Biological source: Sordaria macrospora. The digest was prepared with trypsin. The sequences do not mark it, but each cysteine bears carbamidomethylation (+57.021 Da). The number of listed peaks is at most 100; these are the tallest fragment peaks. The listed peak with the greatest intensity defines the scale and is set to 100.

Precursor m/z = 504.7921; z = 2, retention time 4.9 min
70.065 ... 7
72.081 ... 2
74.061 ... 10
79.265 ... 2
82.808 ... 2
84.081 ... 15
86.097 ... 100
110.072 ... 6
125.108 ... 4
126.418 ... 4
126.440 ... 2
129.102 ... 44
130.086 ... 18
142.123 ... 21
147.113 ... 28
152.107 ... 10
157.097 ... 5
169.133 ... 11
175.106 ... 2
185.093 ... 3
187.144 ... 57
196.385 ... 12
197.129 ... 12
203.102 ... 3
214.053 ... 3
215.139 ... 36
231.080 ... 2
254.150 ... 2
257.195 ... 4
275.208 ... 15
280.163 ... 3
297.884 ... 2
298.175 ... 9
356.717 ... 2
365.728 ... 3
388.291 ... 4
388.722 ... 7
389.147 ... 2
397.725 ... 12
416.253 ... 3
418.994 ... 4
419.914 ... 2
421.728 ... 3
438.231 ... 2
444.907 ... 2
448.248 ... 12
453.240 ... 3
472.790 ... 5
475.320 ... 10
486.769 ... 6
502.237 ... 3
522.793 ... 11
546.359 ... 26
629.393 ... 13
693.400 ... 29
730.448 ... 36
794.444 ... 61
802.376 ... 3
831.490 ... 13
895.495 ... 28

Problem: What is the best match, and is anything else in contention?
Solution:
- LTTM(+15.99)ASLKK (very strong, 99%)

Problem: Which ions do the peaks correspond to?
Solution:
  86.097 imm. L/I
  794.444 y(7)
  187.144 a(2)
  129.102 y(1)-H2O
  730.448 y(7)-CH4SO
  215.139 b(2)
  693.400 y(6)
  895.495 y(8)
  147.113 y(1)
  546.359 y(5)
  130.086 y(1)-NH3
  275.208 y(2)
  84.081 imm. K-NH3
  831.490 y(8)-CH4SO
  629.393 y(6)-CH4SO
  197.129 b(2)-H2O
  448.248 y(8)++
  397.725 y(7)++
  475.320 y(4)
  74.061 imm. T
  298.175 b(3)-H2O
  388.722 y(7)-H2O++
  472.790 prec-CH4SO++
  257.195 y(2)-H2O
  388.291 y(3)
  365.728 y(7)-CH4SO++
  185.093 int(TT-H2O)
  203.102 int(TT)
  416.253 y(8)-CH4SO++
  175.106 int(TT-CO)

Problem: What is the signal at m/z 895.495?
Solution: m/z 895.495: y(8), the last 8 residues (TTMASLKK), charge 1+.